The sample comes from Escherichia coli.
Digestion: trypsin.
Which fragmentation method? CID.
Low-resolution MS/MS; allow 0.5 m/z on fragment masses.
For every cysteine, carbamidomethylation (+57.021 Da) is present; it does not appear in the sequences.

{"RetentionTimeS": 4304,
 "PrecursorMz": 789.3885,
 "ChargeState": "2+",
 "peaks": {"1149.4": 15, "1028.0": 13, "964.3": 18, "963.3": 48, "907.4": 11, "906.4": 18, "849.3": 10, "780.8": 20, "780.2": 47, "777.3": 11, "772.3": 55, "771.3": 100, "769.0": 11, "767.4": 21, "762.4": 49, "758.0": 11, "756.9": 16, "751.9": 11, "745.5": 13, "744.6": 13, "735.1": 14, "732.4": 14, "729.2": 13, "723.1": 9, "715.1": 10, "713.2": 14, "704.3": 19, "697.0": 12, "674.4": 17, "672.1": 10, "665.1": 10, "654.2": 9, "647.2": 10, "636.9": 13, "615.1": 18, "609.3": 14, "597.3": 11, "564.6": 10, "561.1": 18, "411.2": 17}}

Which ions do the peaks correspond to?
411.2: b4-H2O
597.3: b5-H2O
615.1: b5
647.2: y6-H2O
654.2: b6-H2O
665.1: y6
672.1: b6
729.2: b7
762.4: y7
780.2: parent-H2O++
849.3: y8
906.4: y9
907.4: y9 13C
963.3: y10
964.3: y10 13C
1149.4: y11

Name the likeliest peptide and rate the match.
  LVDTWGGSPFNAASR	99%

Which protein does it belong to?
PTS system mannose-specific EIIAB component (manX, P69799), residues 65 to 79.

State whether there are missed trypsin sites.
No.

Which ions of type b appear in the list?
b5, b6 and b7.

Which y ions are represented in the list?
y6, y7, y8, y9, y10 and y11.